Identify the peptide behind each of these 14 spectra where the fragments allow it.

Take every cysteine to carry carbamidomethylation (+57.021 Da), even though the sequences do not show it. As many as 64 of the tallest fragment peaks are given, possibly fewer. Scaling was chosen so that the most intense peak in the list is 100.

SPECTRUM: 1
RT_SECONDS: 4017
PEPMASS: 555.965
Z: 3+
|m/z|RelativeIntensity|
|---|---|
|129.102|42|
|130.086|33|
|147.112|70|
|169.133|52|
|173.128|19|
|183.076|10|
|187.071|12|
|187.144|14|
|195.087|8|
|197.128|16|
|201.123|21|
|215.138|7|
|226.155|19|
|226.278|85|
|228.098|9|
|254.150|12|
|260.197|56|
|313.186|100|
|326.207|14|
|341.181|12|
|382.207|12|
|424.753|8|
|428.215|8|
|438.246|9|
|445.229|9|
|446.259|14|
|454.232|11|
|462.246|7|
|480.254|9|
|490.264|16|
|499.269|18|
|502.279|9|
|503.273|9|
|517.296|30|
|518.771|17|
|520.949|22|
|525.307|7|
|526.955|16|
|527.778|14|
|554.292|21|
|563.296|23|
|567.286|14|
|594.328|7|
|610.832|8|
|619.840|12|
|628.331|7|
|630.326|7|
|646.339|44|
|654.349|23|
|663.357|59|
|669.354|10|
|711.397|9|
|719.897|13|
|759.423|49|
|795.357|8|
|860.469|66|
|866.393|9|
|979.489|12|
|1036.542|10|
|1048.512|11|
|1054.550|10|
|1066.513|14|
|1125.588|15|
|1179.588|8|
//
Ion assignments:
147.112: y1
260.197: y2
446.259: y4
517.296: y5
646.339: y6
759.423: y7
860.469: y8
499.269: y9 2+
1054.550: y10
527.778: y10 2+
1125.588: y11
563.296: y11 2+
619.840: y12 2+
663.357: y13 2+
719.897: y14 2+
526.955: y16 3+
228.098: b3
341.181: b4
428.215: b5
669.354: b8
454.232: b10 2+
129.102: y1-H2O
130.086: y1-NH3
628.331: y6-H2O
490.264: y9-H2O 2+
1036.542: y10-H2O
518.771: y10-H2O 2+
554.292: y11-H2O 2+
610.832: y12-H2O 2+
654.349: y13-H2O 2+
594.328: b7-H2O
445.229: b10-H2O 2+
630.326: b14-H2O 2+
313.186: a4
169.133: internal T(-h2o)L-CO
173.128: internal LS-CO
187.071: internal GE
187.144: internal TI-CO
195.087: internal GH
197.128: internal T(-h2o)L
201.123: internal LS
215.138: internal TI
254.150: internal GT(-h2o)L
Rank 1: SGT(-h2o)LSLAGHTIEAGEIK
Estimated probability: 55%
Other contenders: S(-h2o)GTLSLAGHTIEAGEIK, probability 30%
The doubt is over which residue is modified.
Species: Chlamydomonas reinhardtii; Precursor neutral mass: 1664.873 Da

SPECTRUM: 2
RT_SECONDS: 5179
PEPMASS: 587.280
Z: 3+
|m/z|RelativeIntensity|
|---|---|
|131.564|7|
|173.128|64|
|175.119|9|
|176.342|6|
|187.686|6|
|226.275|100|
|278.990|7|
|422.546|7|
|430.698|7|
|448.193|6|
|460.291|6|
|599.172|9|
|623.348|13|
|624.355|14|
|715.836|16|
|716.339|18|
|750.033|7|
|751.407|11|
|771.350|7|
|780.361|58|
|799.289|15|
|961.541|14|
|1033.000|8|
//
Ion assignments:
175.119: y1
460.291: y4
623.348: y5
751.407: y6
961.541: y8
715.836: y12 2+
780.361: y13 2+
799.289: b7
771.350: y13-H2O 2+
173.128: a2
716.339: y12 2+ iso1
Rank 1: SLETCADPLQYATLR plus a sodium ion in place of a proton (+21.982 Da), site not determined
Estimated probability: 90%
Species: Chlamydomonas reinhardtii; Precursor neutral mass: 1758.818 Da

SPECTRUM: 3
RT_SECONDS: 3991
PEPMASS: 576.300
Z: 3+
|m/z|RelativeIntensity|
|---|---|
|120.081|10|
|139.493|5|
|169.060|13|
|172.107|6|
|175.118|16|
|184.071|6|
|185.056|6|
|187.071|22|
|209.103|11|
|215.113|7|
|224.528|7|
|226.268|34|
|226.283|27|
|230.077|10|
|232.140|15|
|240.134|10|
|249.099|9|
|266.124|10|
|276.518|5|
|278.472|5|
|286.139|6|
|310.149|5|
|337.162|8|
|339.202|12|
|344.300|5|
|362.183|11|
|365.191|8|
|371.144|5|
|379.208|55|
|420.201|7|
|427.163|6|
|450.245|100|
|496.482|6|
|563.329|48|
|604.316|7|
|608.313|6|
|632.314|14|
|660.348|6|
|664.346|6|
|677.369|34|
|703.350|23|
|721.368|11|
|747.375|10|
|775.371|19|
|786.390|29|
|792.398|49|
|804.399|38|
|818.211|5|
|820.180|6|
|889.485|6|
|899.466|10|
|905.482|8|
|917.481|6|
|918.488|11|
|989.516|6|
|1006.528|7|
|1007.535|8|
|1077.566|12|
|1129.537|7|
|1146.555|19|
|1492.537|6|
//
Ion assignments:
175.118: y1
232.140: y2
379.208: y3
450.245: y4
563.329: y5
677.369: y6
792.398: y7
905.482: y8
1006.528: y9
1077.566: y10
187.071: b2
286.139: b3
721.368: b7
215.113: y2-NH3
362.183: y3-NH3
660.348: y6-NH3
775.371: y7-NH3
169.060: b2-H2O
632.314: b6-H2O
703.350: b7-H2O
804.399: b8-H2O
917.481: b9-H2O
1146.555: b11-H2O
209.103: internal HA
230.077: internal N(deam)N
266.124: internal QH
310.149: internal HAT
337.162: internal QHA
365.191: internal VQH
120.081: immonium F
1007.535: y9 iso1
Rank 1: EGVVQHATIN(deam)NLAFGR
Estimated probability: 95%
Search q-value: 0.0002; Precursor neutral mass: 1725.878 Da; Order not fixed by the main ion series: E1-G2, V4-H6

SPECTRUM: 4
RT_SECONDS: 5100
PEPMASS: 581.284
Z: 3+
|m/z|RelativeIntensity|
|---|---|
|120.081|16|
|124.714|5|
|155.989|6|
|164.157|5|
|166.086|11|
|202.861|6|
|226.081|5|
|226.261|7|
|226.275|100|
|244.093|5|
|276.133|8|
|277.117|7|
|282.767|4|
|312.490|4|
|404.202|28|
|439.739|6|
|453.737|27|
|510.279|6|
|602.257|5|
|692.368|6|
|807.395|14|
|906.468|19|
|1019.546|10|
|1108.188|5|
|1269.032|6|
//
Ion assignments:
807.395: y7
404.202: y7 2+
906.468: y8
453.737: y8 2+
Rank 1: GADVIYTDVWASMGQK at M+1
Estimated probability: 60%
Precursor neutral mass: 1740.830 Da (M+1 peak)

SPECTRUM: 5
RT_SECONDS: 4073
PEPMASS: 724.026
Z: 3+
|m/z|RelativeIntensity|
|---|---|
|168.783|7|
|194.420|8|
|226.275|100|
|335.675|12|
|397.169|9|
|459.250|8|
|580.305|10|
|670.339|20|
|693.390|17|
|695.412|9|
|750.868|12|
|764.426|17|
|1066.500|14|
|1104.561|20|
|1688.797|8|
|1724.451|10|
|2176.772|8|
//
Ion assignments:
580.305: y4
693.390: y5
764.426: y6
1104.561: y9
750.868: y13 2+
459.250: b4
670.339: b6
335.675: b6 2+
1066.500: b10
397.169: internal PPSD
Rank 1: LHAHPNPPSDPDQALEYLR
Estimated probability: 90%
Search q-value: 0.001; Precursor neutral mass: 2169.056 Da; Peptide ends: one end was not made by the enzyme; Order not fixed by the main ion series: L1-H4, P5-N6, P7-D10, P11-Q13, E16-R19

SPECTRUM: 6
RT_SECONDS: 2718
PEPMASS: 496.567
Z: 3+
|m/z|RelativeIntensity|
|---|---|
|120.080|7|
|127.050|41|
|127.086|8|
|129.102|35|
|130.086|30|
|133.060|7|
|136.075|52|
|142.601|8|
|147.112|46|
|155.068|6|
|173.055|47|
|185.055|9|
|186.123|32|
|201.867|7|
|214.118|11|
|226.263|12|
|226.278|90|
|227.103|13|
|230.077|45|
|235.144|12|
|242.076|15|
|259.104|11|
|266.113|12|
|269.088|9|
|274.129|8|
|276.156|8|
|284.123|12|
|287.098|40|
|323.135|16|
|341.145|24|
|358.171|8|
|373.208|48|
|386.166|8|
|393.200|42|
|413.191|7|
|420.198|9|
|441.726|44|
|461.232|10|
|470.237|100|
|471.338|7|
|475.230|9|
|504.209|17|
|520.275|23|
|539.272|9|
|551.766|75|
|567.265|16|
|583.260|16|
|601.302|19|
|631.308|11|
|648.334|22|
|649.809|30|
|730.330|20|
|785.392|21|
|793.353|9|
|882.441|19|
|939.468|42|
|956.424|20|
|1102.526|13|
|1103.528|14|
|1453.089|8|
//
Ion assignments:
147.112: y1
276.156: y2
373.208: y3
520.275: y4
648.334: y5
785.392: y6
393.200: y6 2+
882.441: y7
441.726: y7 2+
939.468: y8
470.237: y8 2+
1102.526: y9
551.766: y9 2+
601.302: y10 2+
173.055: b2
287.098: b3
386.166: b4
129.102: y1-H2O
130.086: y1-NH3
631.308: y5-NH3
461.232: y8-H2O 2+
649.809: y11-NH3 2+
269.088: b3-H2O
259.104: a3
358.171: a4
186.123: internal NV-CO
214.118: internal NV
227.103: internal PE
230.077: internal N(deam)N
413.191: internal HQF
420.198: internal GPHQ
120.080: immonium F
136.075: immonium Y
1103.528: y9 iso1
Rank 1: GN(deam)NVYGPHQFPEK
Estimated probability: 95%
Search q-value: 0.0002; Species: Chlamydomonas reinhardtii; Precursor neutral mass: 1486.679 Da; Order not fixed by the main ion series: G1-N2

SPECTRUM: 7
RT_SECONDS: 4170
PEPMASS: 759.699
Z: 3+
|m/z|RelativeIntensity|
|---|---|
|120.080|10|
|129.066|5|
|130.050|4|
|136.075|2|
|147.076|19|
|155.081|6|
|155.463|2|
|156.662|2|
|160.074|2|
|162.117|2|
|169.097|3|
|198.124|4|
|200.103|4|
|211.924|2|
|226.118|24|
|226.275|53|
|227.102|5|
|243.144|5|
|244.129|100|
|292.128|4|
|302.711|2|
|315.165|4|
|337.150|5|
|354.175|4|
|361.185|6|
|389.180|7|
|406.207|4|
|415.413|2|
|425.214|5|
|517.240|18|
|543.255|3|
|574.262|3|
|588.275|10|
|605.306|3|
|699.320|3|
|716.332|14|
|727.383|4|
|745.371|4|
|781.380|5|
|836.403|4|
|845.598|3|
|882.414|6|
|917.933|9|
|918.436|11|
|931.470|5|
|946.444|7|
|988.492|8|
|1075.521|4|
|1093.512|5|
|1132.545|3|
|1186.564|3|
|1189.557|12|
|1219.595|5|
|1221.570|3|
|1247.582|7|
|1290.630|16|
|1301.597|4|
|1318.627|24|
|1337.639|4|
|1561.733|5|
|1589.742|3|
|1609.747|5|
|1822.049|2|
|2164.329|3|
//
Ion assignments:
147.076: y1
244.129: y2
315.165: y3
727.383: y8
931.470: y10
988.492: y11
1075.521: y12
1132.545: y13
1189.557: y14
1561.733: y17
781.380: y17 2+
129.066: b2
200.103: b3
354.175: b5
425.214: b6
588.275: b7
716.332: b8
917.933: b20 2+
946.444: b21 2+
130.050: y1-NH3
226.118: y2-H2O
227.102: y2-NH3
1318.627: y15-H2O
836.403: y18-H2O 2+
155.081: internal PG
169.097: internal AP
292.128: internal YQ
389.180: internal YQP
517.240: internal YQPQ
574.262: internal PQFGGS
120.080: immonium F
136.075: immonium Y
918.436: b20 2+ iso1
Rank 1: AGAPGAYQPQFGGSGGFGR(me)GGAAPQ
Estimated probability: 80%
Precursor neutral mass: 2276.075 Da

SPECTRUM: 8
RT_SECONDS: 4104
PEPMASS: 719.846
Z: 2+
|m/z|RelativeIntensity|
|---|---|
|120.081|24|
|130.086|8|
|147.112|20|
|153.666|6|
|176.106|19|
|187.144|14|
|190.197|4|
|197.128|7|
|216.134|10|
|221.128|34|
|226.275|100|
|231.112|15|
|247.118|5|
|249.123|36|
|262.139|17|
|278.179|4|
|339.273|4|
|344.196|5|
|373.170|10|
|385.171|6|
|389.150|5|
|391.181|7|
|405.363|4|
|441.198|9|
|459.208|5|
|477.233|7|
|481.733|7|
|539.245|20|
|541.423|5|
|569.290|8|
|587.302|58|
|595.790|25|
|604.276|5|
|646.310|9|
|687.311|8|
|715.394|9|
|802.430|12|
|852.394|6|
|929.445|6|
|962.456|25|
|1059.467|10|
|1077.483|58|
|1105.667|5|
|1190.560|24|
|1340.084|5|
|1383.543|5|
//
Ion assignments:
147.112: y1
262.139: y2
391.181: y3
587.302: y5
715.394: y6
802.430: y7
962.456: y8
481.733: y8 2+
1077.483: y9
539.245: y9 2+
1190.560: y10
595.790: y10 2+
646.310: y11 2+
249.123: b2
477.233: b4
852.394: b7
130.086: y1-NH3
373.170: y3-H2O
569.290: y5-H2O
1059.467: y9-H2O
231.112: b2-H2O
344.196: b3-H2O
221.128: a2
197.128: internal PV
216.134: internal SK
389.150: internal IDC
441.198: internal PVED
120.081: immonium F
Rank 1: FTIDCSKPVEDK
Estimated probability: 99%
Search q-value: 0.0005; Species: Chlamydomonas reinhardtii; Precursor neutral mass: 1437.677 Da; Peptide ends: one end was not made by the enzyme; Order not fixed by the main ion series: P8-V9

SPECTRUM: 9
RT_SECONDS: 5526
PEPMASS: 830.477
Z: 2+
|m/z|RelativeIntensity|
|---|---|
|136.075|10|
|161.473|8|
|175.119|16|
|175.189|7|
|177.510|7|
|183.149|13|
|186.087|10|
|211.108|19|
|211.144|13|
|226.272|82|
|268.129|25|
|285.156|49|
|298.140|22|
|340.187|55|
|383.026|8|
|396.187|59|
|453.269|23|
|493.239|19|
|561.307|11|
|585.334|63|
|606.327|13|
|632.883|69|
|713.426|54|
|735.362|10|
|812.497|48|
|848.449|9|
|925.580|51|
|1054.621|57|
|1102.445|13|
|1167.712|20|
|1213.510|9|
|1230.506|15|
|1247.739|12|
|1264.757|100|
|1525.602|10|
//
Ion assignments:
175.119: y1
585.334: y5
713.426: y6
812.497: y7
925.580: y8
1054.621: y9
1167.712: y10
1264.757: y11
632.883: y11 2+
211.108: b2
268.129: b3
396.187: b4
493.239: b5
606.327: b6
735.362: b7
848.449: b8
1247.739: y11-NH3
183.149: internal PL-CO
186.087: internal GQ
211.144: internal PL
298.140: internal PEA
340.187: internal PLE
453.269: internal PLEL
Rank 1: LN(-nh3)GQPLELVKPEALR
Estimated probability: 55%
Other contenders: LNGQ(-nh3)PLELVKPEALR, probability 15%
The doubt is over which residue is modified.
Precursor neutral mass: 1658.939 Da

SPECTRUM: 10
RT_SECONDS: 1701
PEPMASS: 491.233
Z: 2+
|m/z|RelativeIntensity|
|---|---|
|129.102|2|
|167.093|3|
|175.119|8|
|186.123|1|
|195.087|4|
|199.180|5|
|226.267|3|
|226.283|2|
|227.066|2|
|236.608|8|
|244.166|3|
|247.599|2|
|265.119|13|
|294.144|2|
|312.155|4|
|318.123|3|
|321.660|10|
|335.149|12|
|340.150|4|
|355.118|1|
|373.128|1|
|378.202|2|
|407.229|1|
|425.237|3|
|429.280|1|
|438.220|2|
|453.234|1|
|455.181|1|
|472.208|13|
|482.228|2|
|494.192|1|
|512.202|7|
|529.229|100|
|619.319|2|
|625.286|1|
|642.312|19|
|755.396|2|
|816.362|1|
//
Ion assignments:
175.119: y1
335.149: y2
472.208: y3
529.229: y4
265.119: y4 2+
642.312: y5
321.660: y5 2+
755.396: y6
378.202: y6 2+
227.066: b2
340.150: b3
453.234: b4
318.123: y2-NH3
455.181: y3-NH3
512.202: y4-NH3
625.286: y5-NH3
312.155: a3
425.237: a4
482.228: precursor-H2O 2+
167.093: internal GH-CO
195.087: internal GH
355.118: internal GHC
Rank 1: (pyro)-EDLIGHCR
Estimated probability: 75%
Precursor neutral mass: 980.451 Da

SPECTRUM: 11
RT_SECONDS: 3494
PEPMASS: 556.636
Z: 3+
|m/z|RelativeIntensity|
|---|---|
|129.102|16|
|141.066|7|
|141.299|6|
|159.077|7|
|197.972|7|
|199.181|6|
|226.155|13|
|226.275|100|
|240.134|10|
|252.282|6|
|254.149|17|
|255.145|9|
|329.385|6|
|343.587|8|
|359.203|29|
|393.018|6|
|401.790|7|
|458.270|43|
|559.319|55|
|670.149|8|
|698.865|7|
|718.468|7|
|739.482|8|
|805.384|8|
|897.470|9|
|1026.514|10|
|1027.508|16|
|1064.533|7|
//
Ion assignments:
359.203: y3
458.270: y4
559.319: y5
897.470: y8
1026.514: y9
159.077: b2
698.865: b13 2+
255.145: y2-NH3
141.066: b2-H2O
254.149: b3-H2O
Rank 1: GTLLEKEE(-h2o)NITVSPR
Estimated probability: 60%
Other contenders: GTLLEKE(-h2o)ENITVSPR, probability 20%; GTLLE(-h2o)KEENITVSPR, probability 5%
The doubt is over which residue is modified.
Species: Chlamydomonas reinhardtii; Precursor neutral mass: 1666.886 Da

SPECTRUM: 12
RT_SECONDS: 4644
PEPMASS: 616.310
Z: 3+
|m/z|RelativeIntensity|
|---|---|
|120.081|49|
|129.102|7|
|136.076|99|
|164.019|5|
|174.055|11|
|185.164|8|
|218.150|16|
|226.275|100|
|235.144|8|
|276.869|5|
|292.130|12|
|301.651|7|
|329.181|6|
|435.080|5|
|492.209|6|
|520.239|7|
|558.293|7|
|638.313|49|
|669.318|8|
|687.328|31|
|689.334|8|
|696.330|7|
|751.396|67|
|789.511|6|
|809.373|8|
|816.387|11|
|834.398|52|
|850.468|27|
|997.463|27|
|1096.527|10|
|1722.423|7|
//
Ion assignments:
218.150: y2
638.313: y5
751.396: y6
850.468: y7
558.293: b5
687.328: b6
834.398: b7
997.463: b8
1096.527: b9
129.102: y1-H2O
329.181: y3-H2O
520.239: y4-NH3
669.318: b6-H2O
816.387: b7-H2O
292.130: internal TW(kyn)
492.209: internal TW(kyn)EA
120.081: immonium F
136.076: immonium Y
Rank 1: KAQTEEFYVITW(kyn)EAK
Estimated probability: 90%
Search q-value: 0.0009; Species: Chlamydomonas reinhardtii; Precursor neutral mass: 1845.908 Da; Order not fixed by the main ion series: K1-E5, T11-E13, A14-K15

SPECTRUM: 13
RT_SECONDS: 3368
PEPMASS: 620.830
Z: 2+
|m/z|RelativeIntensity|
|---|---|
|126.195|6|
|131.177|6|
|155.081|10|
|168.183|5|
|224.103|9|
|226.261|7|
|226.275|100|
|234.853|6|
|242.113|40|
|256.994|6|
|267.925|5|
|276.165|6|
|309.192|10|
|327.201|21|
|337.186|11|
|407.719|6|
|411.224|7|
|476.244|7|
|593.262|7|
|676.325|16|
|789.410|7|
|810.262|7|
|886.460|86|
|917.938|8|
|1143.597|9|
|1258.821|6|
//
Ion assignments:
276.165: y2
476.244: y4
676.325: y6
789.410: y7
886.460: y8
1143.597: y11
155.081: b2
242.113: b3
224.103: b3-H2O
337.186: b4-H2O
411.224: internal PLAE
Rank 1: PGSLPLAEAETR
Estimated probability: 99%
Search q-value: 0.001; Species: Chlamydomonas reinhardtii; Precursor neutral mass: 1239.645 Da; Order not fixed by the main ion series: A7-E8, A9-E10, T11-R12

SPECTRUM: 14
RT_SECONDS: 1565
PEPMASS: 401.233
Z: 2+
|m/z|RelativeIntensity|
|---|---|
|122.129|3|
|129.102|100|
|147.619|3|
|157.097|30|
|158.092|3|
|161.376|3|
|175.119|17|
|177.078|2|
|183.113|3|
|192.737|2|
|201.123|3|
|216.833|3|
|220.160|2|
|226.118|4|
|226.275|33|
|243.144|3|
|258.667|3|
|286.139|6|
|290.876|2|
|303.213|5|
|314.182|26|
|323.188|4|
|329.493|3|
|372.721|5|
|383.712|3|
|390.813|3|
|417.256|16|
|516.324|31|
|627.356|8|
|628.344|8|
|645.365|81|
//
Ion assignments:
175.119: y1
303.213: y2
417.256: y3
516.324: y4
258.667: y4 2+
645.365: y5
323.188: y5 2+
372.721: y6 2+
157.097: b2
286.139: b3
158.092: y1-NH3
628.344: y5-NH3
129.102: a2
243.144: internal NK
Rank 1: GVEVNKR
Estimated probability: 99%
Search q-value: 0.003; Species: Chlamydomonas reinhardtii; Precursor neutral mass: 800.451 Da; Peptide ends: one end was not made by the enzyme; Order not fixed by the main ion series: none

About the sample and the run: Species in the dataset: Synechocystis sp. PCC 6803 and Chlamydomonas reinhardtii. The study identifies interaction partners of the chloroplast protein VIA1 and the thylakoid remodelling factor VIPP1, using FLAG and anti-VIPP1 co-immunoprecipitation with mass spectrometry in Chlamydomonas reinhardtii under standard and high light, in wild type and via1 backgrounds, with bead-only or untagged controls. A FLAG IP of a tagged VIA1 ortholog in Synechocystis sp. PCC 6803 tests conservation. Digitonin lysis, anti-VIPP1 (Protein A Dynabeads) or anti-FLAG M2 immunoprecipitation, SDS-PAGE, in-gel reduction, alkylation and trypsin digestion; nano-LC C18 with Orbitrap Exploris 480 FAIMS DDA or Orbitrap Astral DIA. Sample details: extract: co-immunoprecipitation eluate, in-gel trypsin digest. Digestion enzyme: trypsin. The technique used to fragment the peptides was HCD.